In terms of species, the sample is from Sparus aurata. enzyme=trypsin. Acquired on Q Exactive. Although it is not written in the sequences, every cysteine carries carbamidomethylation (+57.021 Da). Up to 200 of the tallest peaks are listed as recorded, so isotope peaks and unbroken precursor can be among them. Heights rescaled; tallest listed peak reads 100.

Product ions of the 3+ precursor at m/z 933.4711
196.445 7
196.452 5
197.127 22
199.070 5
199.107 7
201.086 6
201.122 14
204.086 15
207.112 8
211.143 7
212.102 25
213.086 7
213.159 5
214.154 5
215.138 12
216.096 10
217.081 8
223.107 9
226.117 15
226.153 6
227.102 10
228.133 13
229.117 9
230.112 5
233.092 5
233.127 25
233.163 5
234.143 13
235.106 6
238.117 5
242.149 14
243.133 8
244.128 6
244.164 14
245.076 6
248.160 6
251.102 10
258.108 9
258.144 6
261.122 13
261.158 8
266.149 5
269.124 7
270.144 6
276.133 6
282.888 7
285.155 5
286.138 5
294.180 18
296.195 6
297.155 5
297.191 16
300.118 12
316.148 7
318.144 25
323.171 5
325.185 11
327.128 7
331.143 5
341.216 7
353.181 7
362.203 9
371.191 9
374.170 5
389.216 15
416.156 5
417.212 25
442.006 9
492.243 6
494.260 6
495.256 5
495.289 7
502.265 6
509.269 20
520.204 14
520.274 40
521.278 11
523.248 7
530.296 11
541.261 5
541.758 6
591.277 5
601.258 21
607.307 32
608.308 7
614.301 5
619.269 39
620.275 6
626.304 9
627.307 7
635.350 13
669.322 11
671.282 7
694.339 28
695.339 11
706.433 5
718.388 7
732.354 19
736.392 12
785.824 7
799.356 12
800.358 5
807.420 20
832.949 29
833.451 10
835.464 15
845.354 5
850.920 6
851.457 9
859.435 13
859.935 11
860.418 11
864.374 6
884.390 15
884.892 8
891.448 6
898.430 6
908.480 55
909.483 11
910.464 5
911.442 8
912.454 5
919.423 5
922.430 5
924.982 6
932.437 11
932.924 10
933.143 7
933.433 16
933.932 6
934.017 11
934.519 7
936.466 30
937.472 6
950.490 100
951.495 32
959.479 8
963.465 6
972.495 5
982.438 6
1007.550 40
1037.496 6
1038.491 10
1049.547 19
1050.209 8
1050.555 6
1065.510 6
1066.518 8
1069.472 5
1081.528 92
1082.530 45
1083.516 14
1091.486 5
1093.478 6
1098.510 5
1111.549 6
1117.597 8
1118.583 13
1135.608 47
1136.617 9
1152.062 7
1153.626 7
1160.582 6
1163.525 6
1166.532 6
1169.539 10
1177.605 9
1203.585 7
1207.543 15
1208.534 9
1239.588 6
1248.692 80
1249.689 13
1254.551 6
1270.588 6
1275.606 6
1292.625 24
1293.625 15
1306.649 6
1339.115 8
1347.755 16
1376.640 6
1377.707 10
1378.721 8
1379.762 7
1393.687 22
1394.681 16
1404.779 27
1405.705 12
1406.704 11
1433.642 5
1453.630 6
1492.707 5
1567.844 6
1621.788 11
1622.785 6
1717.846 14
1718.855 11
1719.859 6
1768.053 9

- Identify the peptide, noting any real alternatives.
  RITTYTVDMPGGISEQLELSSPEFK
Estimated confidence: 99%

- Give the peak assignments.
  294.180 [y2] | 520.274 [y4] | 607.307 [y5] | 694.339 [y6] | 807.420 [y7] | 936.466 [y8] | 1049.547 [y9] | 1177.605 [y10] | 1306.649 [y11] | 1393.687 [y12] | 1717.846 [y16] | 859.435 [y16^2] | 635.350 [b5] | 736.392 [b6] | 835.464 [b7] | 950.490 [b8] | 1081.528 [b9] | 1292.625 [b12] | 1405.705 [b13] | 1621.788 [b15] | 502.265 [y4-18] | 1376.640 [y12-17] | 850.920 [y16-17^2] | 228.133 [b4-17^2] | 718.388 [b6-18] | 1160.582 [b10-18] | 1275.606 [b12-17] | 1377.707 [a13] | 212.102 [int. PGG] | 258.144 [int. GIS] | 316.148 [int. TVD] | 325.185 [int. PGGI] | 353.181 [int. EQL-18] | 371.191 [int. EQL] | 374.170 [int. PEF] | 541.261 [int. PGGISE] | 521.278 [y4 isotope] | 608.308 [y5 isotope] | 695.339 [y6 isotope] | 859.935 [y16^2 isotope] | 937.472 [y8 isotope] | 951.495 [b8 isotope] | 1050.555 [y9 isotope] | 1082.530 [b9 isotope] | 1293.625 [b12 isotope] | 1378.721 [a13 isotope] | 1394.681 [y12 isotope] | 1406.704 [b13 isotope] | 1622.785 [b15 isotope] | 1718.855 [y16 isotope] | 1719.859 [y16 2nd isotope]

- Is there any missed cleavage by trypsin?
  1 altogether: after R1.

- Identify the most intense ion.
  The peak at m/z 950.490 is b8: the first 8 residues (RITTYTVD), charge 1+.

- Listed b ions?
  b5, b6, b7, b8, b9, b12, b13 and b15.

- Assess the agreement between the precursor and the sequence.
  The calculated m/z comes out at 933.4687, for an error of +2.5 ppm.